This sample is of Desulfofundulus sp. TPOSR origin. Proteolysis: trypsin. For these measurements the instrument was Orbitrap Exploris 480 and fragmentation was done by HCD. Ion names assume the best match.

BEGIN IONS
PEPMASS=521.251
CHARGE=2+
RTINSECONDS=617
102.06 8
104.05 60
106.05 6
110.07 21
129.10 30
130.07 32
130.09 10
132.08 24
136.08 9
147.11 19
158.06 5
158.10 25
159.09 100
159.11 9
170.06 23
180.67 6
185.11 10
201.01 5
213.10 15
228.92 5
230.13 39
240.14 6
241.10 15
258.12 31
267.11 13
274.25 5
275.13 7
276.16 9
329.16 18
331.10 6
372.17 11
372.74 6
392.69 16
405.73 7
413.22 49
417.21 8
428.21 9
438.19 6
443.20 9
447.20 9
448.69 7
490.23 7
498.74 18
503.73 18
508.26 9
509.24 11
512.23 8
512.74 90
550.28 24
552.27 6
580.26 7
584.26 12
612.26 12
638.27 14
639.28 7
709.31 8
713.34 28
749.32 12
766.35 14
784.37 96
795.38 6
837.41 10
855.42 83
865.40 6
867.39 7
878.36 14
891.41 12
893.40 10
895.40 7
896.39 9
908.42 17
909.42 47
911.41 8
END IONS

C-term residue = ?
K, that is, lysine.

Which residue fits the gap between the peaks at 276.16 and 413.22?
The separation is 137.06, consistent with histidine (H) at residue mass 137.06.

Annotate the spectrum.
[(147.11, "y1 +K"), (276.16, "y2 +E"), (413.22, "y3 +H"), (550.28, "y4 +H"), (713.34, "y5 +Y"), (784.37, "y6 +A"), (392.69, "y6^2"), (855.42, "y7 +A"), (428.21, "y7^2"), (258.12, "b2 +WA"), (329.16, "b3 +A"), (766.35, "b6 +YHH"), (895.40, "b7 +E"), (129.10, "y1-18"), (130.09, "y1-17"), (837.41, "y7-18"), (230.13, "a2"), (867.39, "a7"), (512.74, "precursor-17^2"), (267.11, "int(HE)"), (275.13, "int(HH)"), (372.17, "int(AYH)"), (438.19, "int(YHH)"), (443.20, "int(AAYH)"), (102.06, "Imm-E"), (110.07, "Imm-H"), (136.08, "Imm-Y"), (159.09, "Imm-W")]

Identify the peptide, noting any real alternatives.
WAAYHHEK
Posterior probability: 99%

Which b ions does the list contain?
b2, b3, b6 and b7.

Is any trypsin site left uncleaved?
The peptide contains none.